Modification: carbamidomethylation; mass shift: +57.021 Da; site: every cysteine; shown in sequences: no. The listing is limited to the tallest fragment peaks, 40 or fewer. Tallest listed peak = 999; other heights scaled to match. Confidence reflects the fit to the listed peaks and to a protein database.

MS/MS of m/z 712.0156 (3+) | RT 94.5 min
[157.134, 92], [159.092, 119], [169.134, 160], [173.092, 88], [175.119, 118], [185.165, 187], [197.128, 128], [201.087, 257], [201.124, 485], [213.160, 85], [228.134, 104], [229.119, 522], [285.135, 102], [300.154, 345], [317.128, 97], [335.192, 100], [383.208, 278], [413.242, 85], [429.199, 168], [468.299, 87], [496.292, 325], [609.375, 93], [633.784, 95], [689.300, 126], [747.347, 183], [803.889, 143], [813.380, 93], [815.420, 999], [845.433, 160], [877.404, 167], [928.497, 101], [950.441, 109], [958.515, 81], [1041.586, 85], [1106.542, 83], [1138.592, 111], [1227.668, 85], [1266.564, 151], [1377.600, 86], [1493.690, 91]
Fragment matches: 229.119: b2, 201.124: a2, 300.154: b3, 201.087: internal EA, 185.165: internal VI-CO, 747.347: y13++, 429.199: b4, 1266.564: y11, 803.889: y14++, 689.300: y12-NH3++, 159.092: y3-H2O++, 950.441: y8, 228.134: internal VQ, 285.135: internal HF, 335.192: y3, 317.128: internal CGV, 633.784: y11++, 813.380: y7, 1493.690: y13, 173.092: internal EA-CO, 1377.600: y12-NH3, 213.160: internal VI, 413.242: internal AEVI, 1106.542: y10
Proposed sequence: VEAEVIVQCGVHFMAETSK (confidence 0.99)
Matched intensity: 56% | Backbone bonds with an ion: 10 of 18 | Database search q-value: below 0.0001 | Source protein: Quinolinate synthase (nadA, A1BAF2) | Position in protein: 95-113 | Taxon: Paracoccus denitrificans | Residues the ladder does not order: V1-E2, V7-Q8, G10-V11, F13-E16, T17-K19

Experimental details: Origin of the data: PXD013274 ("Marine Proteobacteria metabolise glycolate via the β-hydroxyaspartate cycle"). Source species: Paracoccus denitrificans PD1222. The sample: strain: PD1222; material: cells; time: mid-exponential phase; extract: SDS lysate, tryptic peptides (SP3). Enzyme used for proteolysis: trypsin. Data were collected on Q Exactive.